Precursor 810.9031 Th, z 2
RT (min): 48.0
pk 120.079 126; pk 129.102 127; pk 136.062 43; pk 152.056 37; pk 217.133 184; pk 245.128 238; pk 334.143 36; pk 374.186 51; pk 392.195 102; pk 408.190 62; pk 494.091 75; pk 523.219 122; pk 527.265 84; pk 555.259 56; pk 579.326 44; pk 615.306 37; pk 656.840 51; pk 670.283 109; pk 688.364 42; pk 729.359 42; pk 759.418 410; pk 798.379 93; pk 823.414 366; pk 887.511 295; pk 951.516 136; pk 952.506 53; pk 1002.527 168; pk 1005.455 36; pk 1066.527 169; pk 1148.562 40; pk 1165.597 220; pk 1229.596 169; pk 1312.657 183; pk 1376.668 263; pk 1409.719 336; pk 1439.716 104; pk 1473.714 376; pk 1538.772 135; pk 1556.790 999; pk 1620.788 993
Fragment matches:
F immonium	120.079
a2	217.133
b2	245.128
b3-H2O	374.186
b3	392.195
int(PFY)	408.190
int(PFYD)	523.219
a4	527.265
b4	555.259
y4	579.326
y9^2+	615.306
b5	670.283
y6-CH4SO	759.418
b6	798.379
y6	823.414
y7-CH4SO	887.511
y7	951.516
y8	1066.527
y9-CH4SO	1165.597
y9	1229.596
y10	1376.668
y11-CH4SO	1409.719
b11	1439.716
y11	1473.714
parent	1620.788
Possible peptides:
#1 FPFYDKPM(ox)RIQY (confidence 99%)
PTMs: oxidation on M8
Calculated mass: 1619.7806 Da
Error: +6.8 ppm
Matched intensity: 71%
Bond coverage: 8 of 11
Protein: U1 small nuclear ribonucleoprotein A (SNRPA, P09012)
Protein positions: 75-86
Species: Homo sapiens

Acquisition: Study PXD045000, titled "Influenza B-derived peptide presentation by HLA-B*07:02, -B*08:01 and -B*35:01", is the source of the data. The origin of the sample is Homo sapiens. Cryomilled cell lysis, HLA-I immunoaffinity purification with W6/32, acid elution, RP-HPLC fractionation pooled into 9 pools, iRT peptides spiked; DDA LC-MS/MS on Q Exactive Plus. Sample conditions: strain: C1R.B*35:01; material: B-lymphoblastoid cells; genotype: transfected with HLA-B*35:01; treatment: uninfected; extract: HLA class I peptides immunopurified with W6/32 antibody; fraction: pool 8. The peptides under study were measured in the absence of a protease digestion step.